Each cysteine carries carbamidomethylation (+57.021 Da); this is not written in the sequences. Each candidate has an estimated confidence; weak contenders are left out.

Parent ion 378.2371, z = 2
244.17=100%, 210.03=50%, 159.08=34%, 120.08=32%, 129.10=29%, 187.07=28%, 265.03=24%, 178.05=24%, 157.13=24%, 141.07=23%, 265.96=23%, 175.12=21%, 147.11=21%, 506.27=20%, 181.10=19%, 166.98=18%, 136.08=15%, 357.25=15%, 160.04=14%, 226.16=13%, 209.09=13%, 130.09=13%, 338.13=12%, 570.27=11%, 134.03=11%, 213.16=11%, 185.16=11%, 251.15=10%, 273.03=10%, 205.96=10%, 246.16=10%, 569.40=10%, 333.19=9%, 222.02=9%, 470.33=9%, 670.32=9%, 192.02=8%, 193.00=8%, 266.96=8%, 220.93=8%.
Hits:
  GEVIIPK [99%]
Formula: C35H62N8O10 | Calculated monoisotopic mass: 754.4589 Da | Precursor error: +1.0 ppm | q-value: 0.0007 | Source protein: N-acetyllactosaminide beta-1,3-N-acetylglucosaminyltransferase 2 (B3GNT2, Q9NY97)
Identified fragments: y1-H2O 129.10 | y1-NH3 130.09 | y1 147.11 | a2 159.08 | b2 187.07 | y2-H2O 226.16 | y2 244.17 | y3 357.25 | y4 470.33 | y5 569.40

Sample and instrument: Sampled organism(s): Homo sapiens. The sample: material: oocyte (single cell); time: metaphase II; treatment: in vitro maturation. The peptides result from digestion with trypsin. How were the spectra acquired? On Q Exactive HF, using HCD.